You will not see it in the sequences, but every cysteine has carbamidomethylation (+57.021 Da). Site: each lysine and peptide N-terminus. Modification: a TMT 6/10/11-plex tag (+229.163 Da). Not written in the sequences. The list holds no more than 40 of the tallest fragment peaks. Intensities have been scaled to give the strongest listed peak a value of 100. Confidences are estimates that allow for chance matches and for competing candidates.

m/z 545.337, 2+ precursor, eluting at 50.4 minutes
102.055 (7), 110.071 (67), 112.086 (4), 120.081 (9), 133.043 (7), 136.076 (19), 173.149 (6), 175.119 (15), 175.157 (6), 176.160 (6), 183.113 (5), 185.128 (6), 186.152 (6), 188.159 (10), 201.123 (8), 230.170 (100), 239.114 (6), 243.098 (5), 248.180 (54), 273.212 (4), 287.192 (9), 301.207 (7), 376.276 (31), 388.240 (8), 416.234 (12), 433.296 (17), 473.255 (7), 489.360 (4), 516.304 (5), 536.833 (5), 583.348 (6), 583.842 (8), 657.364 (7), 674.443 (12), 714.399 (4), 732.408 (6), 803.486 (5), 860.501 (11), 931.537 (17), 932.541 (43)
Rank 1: GEGALGK (confidence 0.95)
Chemical formula: C42[13C]8H86N10[15N]2O14 | Share of listed intensity explained: 37% | Backbone bonds with an ion: 5 of 6 | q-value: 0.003 | Protein: von Willebrand factor (VWF, P80012) | Protein's organism: Bos taurus | Measured neutral mass: 1088.659 Da | Peptide ends: one end was not made by the enzyme
Assignments:
102.055 7 imm(E)
110.071 67 unknown
112.086 4 unknown
120.081 9 unknown
133.043 7 unknown
136.076 19 unknown
173.149 6 unknown
175.119 15 unknown
175.157 6 unknown
176.160 6 unknown
183.113 5 unknown
185.128 6 unknown
186.152 6 unknown
188.159 10 unknown
201.123 8 unknown
230.170 100 whole tag
239.114 6 unknown
243.098 5 unknown
248.180 54 unknown
273.212 4 unknown
287.192 9 b1
301.207 7 unknown
376.276 31 y1
388.240 8 a2
416.234 12 b2
433.296 17 y2
473.255 7 b3
489.360 4 unknown
516.304 5 unknown
536.833 5 unknown
583.348 6 unknown
583.842 8 unknown
657.364 7 unknown
674.443 12 y5
714.399 4 b6
732.408 6 unknown
803.486 5 y6
860.501 11 unknown
931.537 17 unknown
932.541 43 unknown

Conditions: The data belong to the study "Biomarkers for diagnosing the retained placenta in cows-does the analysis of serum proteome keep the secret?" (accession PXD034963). The sample originates from Bos taurus. Sample details: material: serum; time: 12-24 h after calving; mixed groups: retained placenta and physiologic puerperium samples plus pooled internal standard. The peptides result from digestion with trypsin. MS used: Q Exactive.